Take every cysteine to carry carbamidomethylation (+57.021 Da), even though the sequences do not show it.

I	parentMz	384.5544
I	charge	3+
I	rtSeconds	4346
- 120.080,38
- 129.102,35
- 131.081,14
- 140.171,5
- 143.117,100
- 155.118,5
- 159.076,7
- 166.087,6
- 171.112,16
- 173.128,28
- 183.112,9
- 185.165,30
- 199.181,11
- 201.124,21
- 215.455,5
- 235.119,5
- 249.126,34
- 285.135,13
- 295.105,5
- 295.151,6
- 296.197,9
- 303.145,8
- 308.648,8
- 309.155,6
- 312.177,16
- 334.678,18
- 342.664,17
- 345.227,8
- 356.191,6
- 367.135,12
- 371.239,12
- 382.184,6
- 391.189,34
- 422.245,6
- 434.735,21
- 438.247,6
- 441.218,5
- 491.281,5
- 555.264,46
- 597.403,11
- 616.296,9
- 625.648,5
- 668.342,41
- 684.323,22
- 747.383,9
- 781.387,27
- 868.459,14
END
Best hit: GILSLINEHR, probability 0.99
Mods: none
Chemical formula: C50H86N16O15
Calculated monoisotopic mass: 1150.6459 Da
Share of listed intensity explained: 38%
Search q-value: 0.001
Observed mass: 1150.641 Da
Fragment matches: 312.18 [y2], 441.22 [y3], 555.26 [y4], 668.34 [y5], 334.68 [y5^2], 868.46 [y7], 434.74 [y7^2], 491.28 [y8^2], 171.11 [b2], 597.40 [b6], 295.15 [y2-17], 143.12 [a2]

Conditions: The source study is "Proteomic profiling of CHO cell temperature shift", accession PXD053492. Organism of origin: Cricetulus griseus. The sample: strain: CHO-K1 (monoclonal antibody producing); material: cells; medium: SFM-II; treatment: temperature shift to 31 °C. Proteolytic enzyme: trypsin. MS2 spectra: HCD, acquired on Orbitrap Eclipse.